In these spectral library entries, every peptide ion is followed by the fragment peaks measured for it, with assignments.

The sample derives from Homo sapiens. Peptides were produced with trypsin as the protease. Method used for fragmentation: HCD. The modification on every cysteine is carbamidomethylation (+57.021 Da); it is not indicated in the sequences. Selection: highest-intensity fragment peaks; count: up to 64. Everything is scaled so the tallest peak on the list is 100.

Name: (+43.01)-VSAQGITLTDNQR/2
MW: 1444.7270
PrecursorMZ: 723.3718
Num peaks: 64
100.997 3
101.071 22 immonium Q
110.071 4
115.087 40 a1
120.081 23
129.102 21
130.086 5
131.082 12 internal SA-CO
136.076 6
143.081 46 b1
147.113 11
159.077 30 internal SA
169.097 11
175.119 31 y1
176.103 6
185.163 4
186.088 12 internal QG
187.108 7
200.060 3
200.103 11 internal AQ
212.103 62 b2-H2O
215.139 5 internal IT
228.134 6
230.113 29 b2
234.311 4
234.330 3
240.099 4
240.135 12
244.165 10
255.145 5
257.124 12 internal AQG
262.120 3
268.165 3
269.124 4 internal SAQ-H2O
283.140 49 b3-H2O
286.150 4 y2-NH3
287.134 20 internal SAQ
299.173 3 internal QGI
301.152 21 b3
301.182 3
303.179 6 y2
318.178 3
327.129 4
332.159 4
344.156 23 internal SAQG
365.183 4 y6-NH3^2+
382.207 4
400.187 4
417.220 53 y3
486.231 43 b5
532.247 17 y4
537.343 3
633.293 43 y5
680.368 14
682.354 4 b7-H2O
706.355 5
746.384 21 y6
748.395 4
847.424 100 y7
960.506 19 y8
1017.530 76 y9
1128.553 12 y10-NH3
1145.573 12
1172.101 4
Probability correct: 99%

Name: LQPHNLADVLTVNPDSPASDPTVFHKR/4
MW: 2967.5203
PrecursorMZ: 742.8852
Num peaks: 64
120.080 14 immonium F
129.102 21
131.118 6
136.075 14
147.112 6
173.128 14 internal TV-CO
175.118 19 y1
201.124 7 internal TV
209.380 6
209.404 25
213.086 7 internal PD
242.150 28 b2
300.118 14 internal PDS
302.380 13
315.164 6 internal TVN
442.763 26 y7^2+
443.258 14
445.228 14 b8^2+
472.249 7
480.767 13
494.764 22 b9^2+
518.593 20 y14^3+
518.927 21 y14^3+ isotope
536.284 7
551.304 6 b10^2+
579.314 6 y10^2+
587.337 13 y4
592.824 32 b11-H2O^2+
601.830 8 b11^2+
627.836 24 y11^2+
634.312 5
648.310 8 internal PHNLAD
670.268 15
671.349 36 y12^2+
723.355 6
724.347 6
725.365 17
728.863 7 y13^2+
733.861 16
734.367 30
734.888 15
747.367 8
768.383 15 y14-H2O^2+
777.387 100 y14^2+
803.379 8
826.403 5
834.408 53 y15^2+
839.895 17
860.445 8
875.420 13 y16-NH3^2+
877.429 6
883.943 15 y16^2+
884.513 53 y7
889.454 30 b8
890.444 16
934.472 17 y17^2+
934.959 21
943.490 7
988.518 38 b9
1086.549 7
1101.599 8 b10
1185.642 16 b11-NH3
1254.654 17 y11
2257.405 7
Probability correct: 99%

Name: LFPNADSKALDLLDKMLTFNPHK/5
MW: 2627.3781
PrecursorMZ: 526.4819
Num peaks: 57
110.072 4 immonium H
120.081 100 immonium F
129.103 33 y1-H2O
130.086 5 y1-NH3
157.134 5
192.170 4
209.367 32
212.103 16 internal PN
216.134 4 internal SK
220.698 4
226.118 5
233.165 91 a2
233.207 3
235.119 4 internal PH
261.159 21 b2
284.173 4 y2
302.366 7
381.224 17 y3
385.217 5
398.166 22 internal PNAD
449.128 4
456.724 7
465.841 6
466.830 8
494.254 4 y8^2+
495.269 5 y4
517.292 7
531.291 7
588.311 19
588.560 22
589.053 4
592.814 57
593.062 27
627.319 4
642.330 17 y5
657.693 6 y17^3+
672.363 6 y11^2+
683.404 4
691.372 4 b13-NH3^2+
719.717 15 y19^3+
728.899 6 y12^2+
729.401 6 y12^2+ isotope
743.383 26 y6
747.364 5
757.733 12 y20^3+
777.914 5 y13-NH3^2+
786.421 14 y13^2+
786.910 6
842.956 8 y14^2+
856.466 20 y7
878.477 6 y15^2+
987.507 13 y8
1993.195 5
2041.058 5
2249.073 5
2254.950 4
2256.577 7
Probability correct: 99%